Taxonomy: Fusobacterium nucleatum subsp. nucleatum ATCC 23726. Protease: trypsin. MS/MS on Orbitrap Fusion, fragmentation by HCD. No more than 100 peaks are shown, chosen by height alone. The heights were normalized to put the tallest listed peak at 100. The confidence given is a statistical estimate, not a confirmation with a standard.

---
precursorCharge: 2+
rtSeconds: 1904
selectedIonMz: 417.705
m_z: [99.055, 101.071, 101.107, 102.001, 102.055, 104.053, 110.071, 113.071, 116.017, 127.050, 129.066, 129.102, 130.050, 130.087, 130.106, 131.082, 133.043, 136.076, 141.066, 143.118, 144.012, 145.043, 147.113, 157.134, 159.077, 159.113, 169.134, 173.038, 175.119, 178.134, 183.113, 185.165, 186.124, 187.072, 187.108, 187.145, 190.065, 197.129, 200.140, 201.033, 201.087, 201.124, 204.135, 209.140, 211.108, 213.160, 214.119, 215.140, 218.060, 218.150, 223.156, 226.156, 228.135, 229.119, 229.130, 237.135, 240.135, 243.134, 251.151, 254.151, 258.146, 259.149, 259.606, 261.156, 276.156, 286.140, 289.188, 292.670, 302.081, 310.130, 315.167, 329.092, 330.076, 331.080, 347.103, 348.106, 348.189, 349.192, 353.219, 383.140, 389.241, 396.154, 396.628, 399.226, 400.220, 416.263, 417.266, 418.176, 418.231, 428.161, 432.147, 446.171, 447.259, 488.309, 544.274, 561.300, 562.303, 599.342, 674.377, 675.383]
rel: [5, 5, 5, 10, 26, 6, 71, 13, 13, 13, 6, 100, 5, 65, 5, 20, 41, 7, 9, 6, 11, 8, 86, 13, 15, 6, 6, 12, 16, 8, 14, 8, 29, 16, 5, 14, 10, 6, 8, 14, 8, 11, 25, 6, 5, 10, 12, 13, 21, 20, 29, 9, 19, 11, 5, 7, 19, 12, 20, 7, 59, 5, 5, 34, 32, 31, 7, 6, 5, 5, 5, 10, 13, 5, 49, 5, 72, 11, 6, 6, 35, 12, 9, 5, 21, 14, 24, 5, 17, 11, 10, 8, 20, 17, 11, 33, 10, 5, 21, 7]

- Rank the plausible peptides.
  C[Carbamidomethyl]GEVLEK
Est. probability: 99%

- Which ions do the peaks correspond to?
  101.11 K immonium
102.06 E immonium
129.10 y1-18
130.09 y1-17
130.11 y1-18 13C
133.04 a1
147.11 y1
190.07 a2
218.06 b2
258.15 y2-18
259.15 y2-18 13C
276.16 y2
286.14 int. GEV
329.09 b3-18
347.10 b3
348.11 b3 13C
389.24 y3
399.23 int. GEVL
418.18 a4
428.16 b4-18
446.17 b4
488.31 y4
599.34 y5-18
674.38 y6
675.38 y6 13C

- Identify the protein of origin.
  Leucine--tRNA ligase (leuS, Q8RIQ3), residues 440 to 446.